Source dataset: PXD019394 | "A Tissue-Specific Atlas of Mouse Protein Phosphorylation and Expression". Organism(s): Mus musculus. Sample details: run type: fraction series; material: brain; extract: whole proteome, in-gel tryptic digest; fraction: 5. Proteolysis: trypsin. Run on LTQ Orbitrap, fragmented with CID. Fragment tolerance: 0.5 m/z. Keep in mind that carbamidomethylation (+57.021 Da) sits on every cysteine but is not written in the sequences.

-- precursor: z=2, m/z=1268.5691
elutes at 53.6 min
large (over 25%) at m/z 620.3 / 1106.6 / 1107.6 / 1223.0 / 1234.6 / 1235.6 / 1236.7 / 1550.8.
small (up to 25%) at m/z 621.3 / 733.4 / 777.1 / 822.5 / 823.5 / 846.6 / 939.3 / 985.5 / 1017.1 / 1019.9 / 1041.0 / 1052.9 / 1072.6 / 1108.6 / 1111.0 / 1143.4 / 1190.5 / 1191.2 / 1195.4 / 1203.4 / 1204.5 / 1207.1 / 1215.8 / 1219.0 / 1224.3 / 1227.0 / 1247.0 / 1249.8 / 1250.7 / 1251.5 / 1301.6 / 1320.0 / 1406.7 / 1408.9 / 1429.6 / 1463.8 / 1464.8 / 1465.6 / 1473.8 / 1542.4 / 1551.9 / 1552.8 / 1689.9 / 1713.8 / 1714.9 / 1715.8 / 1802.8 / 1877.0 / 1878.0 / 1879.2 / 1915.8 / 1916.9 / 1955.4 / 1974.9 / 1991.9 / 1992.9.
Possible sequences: {"GVNCIDYYSGGDKPYLISGADDR via the M+1 peak": 0.90}
Elemental formula: C109H163N29O39S; Intensity explained: 50%; Backbone bonds with an ion: 11 of 22; Organism: Mus musculus; Observed mass: 2535.124 Da (M+1 peak)
What each peak is: 620.3 y6 | 733.4 y7 | 846.6 y8 | 1106.6 y10 | 1234.6 y11 | 1406.7 y13 | 1463.8 y14 | 1550.8 y15 | 1713.8 y16 | 1877.0 y17 | 939.3 y17²⁺ | 1991.9 y18 | 822.5 b7 | 985.5 b8 | 1072.6 b9 | 1301.6 b12 | 1429.6 b13 | 1689.9 b15 | 1802.8 b16 | 1915.8 b17 | 1974.9 y18-NH3 | 621.3 y6 13C | 1107.6 y10 13C | 1551.9 y15 13C | 1916.9 b17 13C | 1992.9 y18 13C